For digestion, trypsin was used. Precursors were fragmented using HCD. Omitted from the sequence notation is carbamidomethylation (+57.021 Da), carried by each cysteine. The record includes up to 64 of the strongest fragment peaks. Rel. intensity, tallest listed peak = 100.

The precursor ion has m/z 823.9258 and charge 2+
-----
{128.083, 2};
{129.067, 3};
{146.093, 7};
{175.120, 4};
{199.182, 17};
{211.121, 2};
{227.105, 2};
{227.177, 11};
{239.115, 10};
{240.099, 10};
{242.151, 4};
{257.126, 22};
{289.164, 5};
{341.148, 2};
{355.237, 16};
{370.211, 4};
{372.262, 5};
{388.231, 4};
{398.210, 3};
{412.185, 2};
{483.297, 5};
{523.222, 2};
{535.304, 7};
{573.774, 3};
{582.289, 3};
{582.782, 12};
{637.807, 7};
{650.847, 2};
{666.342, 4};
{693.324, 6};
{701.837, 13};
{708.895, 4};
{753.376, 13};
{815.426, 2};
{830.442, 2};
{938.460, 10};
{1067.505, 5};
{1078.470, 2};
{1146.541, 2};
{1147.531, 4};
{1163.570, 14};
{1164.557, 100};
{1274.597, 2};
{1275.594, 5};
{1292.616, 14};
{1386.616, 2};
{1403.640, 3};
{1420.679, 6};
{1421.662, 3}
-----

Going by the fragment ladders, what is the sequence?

The uncharged mass of the precursor at m/z 823.9258 (2+) is 1645.837 Da.

From a start of water plus a proton (19.018), the y ions read from the C-terminal end:
y1 175.120: +156.102 = R
y2 289.164: +114.044 = N
y3 388.231: +99.067 = V
y4 535.304: +147.073 = F
y5 666.342: +131.038 = M
y6 753.376: +87.034 = S
y8 938.460: +185.084 = perhaps A + N, or G + Q (order unknown)
y9 1067.505: +129.045 = perhaps E
y10 1164.557: +97.052 = P
y11 1292.616: +128.059 = Q
y12 1420.679: +128.063 = Q
Intact peptide (MH+) less the final y ion: 226.17 = perhaps L/I + L/I

b series (read from the N-terminus; start 1.007, a proton):
b2 227.177: +226.170 = perhaps L/I + L/I
b3 355.237: +128.060 = Q
b4 483.297: +128.060 = Q

Sequence with mass gaps: <226.170>QQP<129.045><185.084>SMFVNR.

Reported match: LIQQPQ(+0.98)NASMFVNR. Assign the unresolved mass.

LI weighs 226.168, for the gap of 226.170.
Q(+0.98) weighs 129.043, for the gap of 129.045.
NA weighs 185.080, for the gap of 185.084.
Whole peptide: calculated 1645.825 Da, measured 1645.837.

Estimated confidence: confident
Fragment matches: y1 (175.120), y2 (289.164), y3 (388.231), y4 (535.304), y5 (666.342), y6 (753.376), y8 (938.460), y9 (1067.505), y10 (1164.557), y10++ (582.782), y11 (1292.616), y12 (1420.679), b2 (227.177), b3 (355.237), b4 (483.297), y10-H2O (1146.541), y10-NH3 (1147.531), y10-H2O++ (573.774), y11-H2O (1274.597), y11-NH3 (1275.594), y11-H2O++ (637.807), y12-NH3 (1403.640), y12-H2O++ (701.837), a2 (199.182), internal-PQ(+0.98) (227.105), internal-IQ (242.151), internal-QQ (257.126), internal-PQ(+0.98)N (341.148), internal-IQQ (370.211), internal-PQ(+0.98)NA (412.185)